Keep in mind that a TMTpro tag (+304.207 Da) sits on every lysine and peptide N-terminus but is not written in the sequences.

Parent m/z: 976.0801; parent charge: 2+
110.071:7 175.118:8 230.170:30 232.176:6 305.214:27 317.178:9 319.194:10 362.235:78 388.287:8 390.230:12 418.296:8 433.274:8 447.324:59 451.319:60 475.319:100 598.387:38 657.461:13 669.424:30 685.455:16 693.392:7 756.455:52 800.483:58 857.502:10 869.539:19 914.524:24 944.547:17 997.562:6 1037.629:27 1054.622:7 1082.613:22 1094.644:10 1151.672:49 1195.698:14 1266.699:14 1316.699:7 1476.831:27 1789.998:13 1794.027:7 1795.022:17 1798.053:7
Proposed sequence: GLPLDGGPALSAFK (near certain)
Backbone bonds with an ion: 11 of 13; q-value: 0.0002; Source protein: E3 ubiquitin-protein ligase RNF213 (Rnf213, E9Q555); Residues: 203-216; Organism: Mus musculus; Order not fixed by the main ion series: P3-L4, P8-A9
Interpreted peaks: 305.214 cleaved tag, 362.235 b1, 447.324 a2, 451.319 y1, 475.319 b2, 598.387 y2, 657.461 a4, 669.424 y3, 685.455 b4, 756.455 y4, 800.483 b5, 857.502 b6, 869.539 y5, 914.524 b7, 1037.629 y7, 1054.622 a9, 1082.613 b9, 1094.644 y8, 1151.672 y9, 1195.698 b10, 1266.699 y10, 1476.831 y12

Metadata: Species sampled: Mus musculus. Tissue pulverised in liquid nitrogen; whole-tissue lysate in Laemmli buffer or low-soluble fraction after SDS/water washes; S-Trap trypsin digestion, TMT16plex labelling, high-pH RP fractionation; nano-LC C18 on Orbitrap Fusion Lumos, positive DDA. Sample conditions: strain: C57BL/6J; genotype: wild type; mixed in run: ages 6, 15, 24 and 30 months. The proteins underwent trypsin digestion. Note that the instrument was Orbitrap Fusion Lumos.